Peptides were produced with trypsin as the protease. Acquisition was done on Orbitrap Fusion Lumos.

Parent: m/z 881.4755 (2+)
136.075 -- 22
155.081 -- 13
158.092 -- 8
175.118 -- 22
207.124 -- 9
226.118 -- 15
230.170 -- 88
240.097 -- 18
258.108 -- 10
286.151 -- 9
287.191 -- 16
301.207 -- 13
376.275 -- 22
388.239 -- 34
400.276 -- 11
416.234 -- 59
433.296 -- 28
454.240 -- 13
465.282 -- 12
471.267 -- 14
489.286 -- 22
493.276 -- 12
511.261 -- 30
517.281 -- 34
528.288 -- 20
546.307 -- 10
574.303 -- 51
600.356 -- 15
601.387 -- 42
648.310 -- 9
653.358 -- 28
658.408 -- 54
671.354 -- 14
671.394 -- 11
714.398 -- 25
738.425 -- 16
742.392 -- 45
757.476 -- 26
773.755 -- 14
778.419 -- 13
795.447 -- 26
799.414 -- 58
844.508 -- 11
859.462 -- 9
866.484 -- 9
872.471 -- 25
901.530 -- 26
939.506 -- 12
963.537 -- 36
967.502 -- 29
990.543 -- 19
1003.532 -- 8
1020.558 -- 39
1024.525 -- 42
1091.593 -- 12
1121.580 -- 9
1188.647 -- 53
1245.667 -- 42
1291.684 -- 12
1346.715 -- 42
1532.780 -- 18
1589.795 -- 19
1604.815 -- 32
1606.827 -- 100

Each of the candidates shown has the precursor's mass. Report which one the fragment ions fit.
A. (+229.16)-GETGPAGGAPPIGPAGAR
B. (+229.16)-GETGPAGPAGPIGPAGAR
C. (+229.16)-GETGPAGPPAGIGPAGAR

B, (+229.16)-GETGPAGPAGPIGPAGAR.

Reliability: confident
Matched peaks: 155.081 (int(GP)), 158.092 (y1-NH3), 175.118 (y1), 226.118 (int(GPA)), 230.170 (intact tag), 286.151 (y3-NH3), 287.191 (b1), 388.239 (a2), 416.234 (b2), 454.240 (y5-NH3), 471.267 (y5), 489.286 (a3), 493.276 (int(PAGPIG)), 511.261 (y6-NH3), 517.281 (b3), 528.288 (y6), 546.307 (a4), 574.303 (b4), 671.354 (b5), 714.398 (a6), 738.425 (y8), 742.392 (b6), 778.419 (y9-NH3), 795.447 (y9), 799.414 (b7), 866.484 (y10), 872.471 (parent-H2O^2), 939.506 (a9), 963.537 (y11), 967.502 (b9), 1003.532 (y12-NH3), 1020.558 (y12), 1024.525 (b10), 1091.593 (y13), 1121.580 (b11), 1188.647 (y14), 1245.667 (y15), 1291.684 (b13), 1346.715 (y16)